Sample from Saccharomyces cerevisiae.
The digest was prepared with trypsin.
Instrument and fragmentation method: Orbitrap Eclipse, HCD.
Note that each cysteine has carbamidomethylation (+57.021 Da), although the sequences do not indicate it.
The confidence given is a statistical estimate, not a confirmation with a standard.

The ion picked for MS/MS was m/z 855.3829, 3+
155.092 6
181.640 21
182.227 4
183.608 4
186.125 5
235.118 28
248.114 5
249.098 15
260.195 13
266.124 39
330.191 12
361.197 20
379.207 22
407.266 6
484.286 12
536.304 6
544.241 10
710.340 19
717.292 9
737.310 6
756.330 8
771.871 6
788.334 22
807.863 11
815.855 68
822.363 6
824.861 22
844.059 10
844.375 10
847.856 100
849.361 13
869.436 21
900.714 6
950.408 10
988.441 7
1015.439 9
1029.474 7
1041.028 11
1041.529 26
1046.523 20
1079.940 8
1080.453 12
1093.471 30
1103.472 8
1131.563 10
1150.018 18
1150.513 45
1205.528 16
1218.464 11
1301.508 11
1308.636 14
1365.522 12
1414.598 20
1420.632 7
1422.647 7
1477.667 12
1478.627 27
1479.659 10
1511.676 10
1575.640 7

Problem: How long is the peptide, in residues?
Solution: Length: 21 residues.

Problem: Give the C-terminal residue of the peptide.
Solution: Lysine, i.e. K.

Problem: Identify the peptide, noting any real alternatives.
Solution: {"HQLPSEEEHGCEYVGFEEFLK": 0.99}

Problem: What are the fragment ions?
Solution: y2 at 260.195; y3 at 407.266; y4 at 536.304; y7 at 869.436; y9 at 1131.563; y11 at 1420.632; y12 at 1477.667; y13^2 at 807.863; y18^2 at 1093.471; y19^2 at 1150.018; b2 at 266.124; b3 at 379.207; b8 at 950.408; b9^2 at 544.241; b12^2 at 717.292; y20-17^2 at 1205.528; b2-18 at 248.114; b2-17 at 249.098; b3-18 at 361.197; y19^2 iso1 at 1150.513

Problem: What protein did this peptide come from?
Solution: Glyoxylate reductase 1 (GOR1, P53839), residues 196 to 216.

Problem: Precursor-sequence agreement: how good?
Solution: -2.2 ppm, based on a calculated m/z of 855.3848.

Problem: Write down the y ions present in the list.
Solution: y2, y3, y4, y7, y9, y11, y12, y13, y18 and y19.